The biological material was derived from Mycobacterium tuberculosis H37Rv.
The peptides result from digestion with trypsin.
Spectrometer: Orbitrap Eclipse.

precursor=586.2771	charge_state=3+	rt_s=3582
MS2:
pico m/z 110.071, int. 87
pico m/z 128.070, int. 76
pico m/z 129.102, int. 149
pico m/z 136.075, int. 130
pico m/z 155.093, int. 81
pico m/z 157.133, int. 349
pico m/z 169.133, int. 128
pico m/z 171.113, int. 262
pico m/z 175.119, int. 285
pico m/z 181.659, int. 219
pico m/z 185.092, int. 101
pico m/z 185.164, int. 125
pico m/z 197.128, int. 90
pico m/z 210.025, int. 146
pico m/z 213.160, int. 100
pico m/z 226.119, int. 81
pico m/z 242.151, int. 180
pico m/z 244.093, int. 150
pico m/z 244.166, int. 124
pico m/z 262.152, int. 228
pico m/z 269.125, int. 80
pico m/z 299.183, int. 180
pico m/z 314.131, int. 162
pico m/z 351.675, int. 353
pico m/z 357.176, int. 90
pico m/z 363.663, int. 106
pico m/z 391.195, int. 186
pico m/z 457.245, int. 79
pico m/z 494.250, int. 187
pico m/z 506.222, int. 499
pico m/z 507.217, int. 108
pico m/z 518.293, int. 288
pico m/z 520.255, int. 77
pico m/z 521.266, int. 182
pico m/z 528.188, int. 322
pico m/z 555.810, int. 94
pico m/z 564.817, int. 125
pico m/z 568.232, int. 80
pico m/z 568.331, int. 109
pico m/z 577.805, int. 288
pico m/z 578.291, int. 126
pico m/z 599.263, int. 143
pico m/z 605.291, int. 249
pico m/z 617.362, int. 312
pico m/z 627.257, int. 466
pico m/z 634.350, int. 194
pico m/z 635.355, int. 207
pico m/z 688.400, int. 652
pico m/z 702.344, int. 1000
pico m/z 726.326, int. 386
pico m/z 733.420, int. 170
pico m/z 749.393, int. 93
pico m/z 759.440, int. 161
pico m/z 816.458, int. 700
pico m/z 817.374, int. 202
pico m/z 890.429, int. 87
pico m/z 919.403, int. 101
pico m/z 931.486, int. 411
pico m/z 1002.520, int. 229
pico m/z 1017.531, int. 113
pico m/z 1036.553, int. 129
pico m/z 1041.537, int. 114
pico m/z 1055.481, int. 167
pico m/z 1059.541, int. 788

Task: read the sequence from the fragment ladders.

The precursor ion at m/z 586.2771 carries charge 3+, so its neutral mass is 1755.809 Da.

Starting from water plus a proton (19.018), the y series reads from the C-terminus:
y1 175.119: +156.101 = R
y2 262.152: +87.033 = S
y3 391.195: +129.043 = E
y4 506.222: +115.027 = D
y5 605.291: +99.069 = V
y6 702.344: +97.053 = P
y7 817.374: +115.030 = D
From the last y ion up to MH+: 939.44 = a gap that this step does not resolve

b ladder, read from the N-terminal end, beginning with a proton (1.007):
b? 528.188: +527.181 = a gap that this step does not resolve
b? 627.257: +99.069 = V
b? 726.326: +99.069 = V
b? 1055.481: +329.155 = a gap that this step does not resolve

b 726.326 plus y 817.374 differs from the neutral mass plus two protons by 214.12 = a gap, perhaps L/I + T

So far the sequence reads <gap 527.181>VV<gap 214.12>DPVDESR, with masses in place of the unread parts.

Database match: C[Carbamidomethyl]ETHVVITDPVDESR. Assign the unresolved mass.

- C[Carbamidomethyl]ETH: calculated 527.180, observed 527.181
- IT: calculated 214.132, observed 214.12
Whole peptide: calculated 1755.810 Da, measured 1755.809.

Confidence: secure
What each peak is: 110.071 [H immonium], 175.119 [y1], 262.152 [y2], 314.131 [b5 2+], 351.675 [y6 2+], 363.663 [b6 2+], 391.195 [y3], 506.222 [y4], 528.188 [b4], 599.263 [a5], 605.291 [y5], 627.257 [b5], 702.344 [y6], 726.326 [b6], 817.374 [y7], 1055.481 [b9]
Another precursor seems to contribute: IGADGAAVLTER (2+), giving 171.113 [b2], 242.151 [b3], 357.176 [b4], 518.293 [y4], 617.362 [y5], 688.400 [y6], 759.440 [y7], 816.458 [y8], 931.486 [y9], 1002.520 [y10], 1059.541 [y11]